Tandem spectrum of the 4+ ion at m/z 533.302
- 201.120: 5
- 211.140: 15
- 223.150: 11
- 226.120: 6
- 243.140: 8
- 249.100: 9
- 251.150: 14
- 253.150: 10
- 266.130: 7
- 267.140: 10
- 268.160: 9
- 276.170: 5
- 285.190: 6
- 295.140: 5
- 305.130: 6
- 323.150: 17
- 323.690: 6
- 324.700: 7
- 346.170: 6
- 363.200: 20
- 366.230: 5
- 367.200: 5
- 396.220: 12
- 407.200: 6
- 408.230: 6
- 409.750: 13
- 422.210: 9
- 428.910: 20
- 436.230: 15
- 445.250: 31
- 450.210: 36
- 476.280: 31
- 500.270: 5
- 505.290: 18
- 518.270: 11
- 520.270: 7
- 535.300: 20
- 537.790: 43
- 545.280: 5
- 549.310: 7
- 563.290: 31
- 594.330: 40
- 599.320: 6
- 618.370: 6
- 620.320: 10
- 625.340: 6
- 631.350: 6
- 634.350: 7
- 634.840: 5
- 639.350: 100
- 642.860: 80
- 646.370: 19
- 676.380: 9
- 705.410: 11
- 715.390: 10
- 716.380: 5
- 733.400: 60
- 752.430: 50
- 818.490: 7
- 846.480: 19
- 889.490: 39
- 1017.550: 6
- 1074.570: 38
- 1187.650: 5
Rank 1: SPQHILGLPIGQHIYLSTR [99%]
Modified residues: none
Formula: C97H156N28O26
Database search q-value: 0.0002
Source protein: NADH-cytochrome b5 reductase 3 (Cyb5r3, P20070)
Position in protein: 66-84
Precursor neutral mass: 2129.179 Da
Peak assignments:
226.120 internal-PQ
251.150 internal-HI
276.170 y2
295.140 b3-H2O
346.170 y3-NH3
363.200 y3
367.200 b7++
428.910 y11+++
436.230 internal-IGQH
445.250 y7++
450.210 b4
476.280 y4
500.270 y8-H2O++
535.300 a5
537.790 y9++
545.280 b5-H2O
563.290 b5
594.330 y10++
634.350 y11-NH3++
639.350 y5
642.860 y11++
646.370 internal-PQHILG
676.380 b6
705.410 a7
715.390 b7-H2O
716.380 b7-NH3
733.400 b7
752.430 y6
818.490 a8
846.480 b8
889.490 y7
1017.550 y8
1074.570 y9
1187.650 y10

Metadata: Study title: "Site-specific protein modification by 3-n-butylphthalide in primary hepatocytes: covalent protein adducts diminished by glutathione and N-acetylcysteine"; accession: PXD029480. This sample is of Rattus norvegicus origin. The proteins had been digested by trypsin. Instrument = Q Exactive HF-X.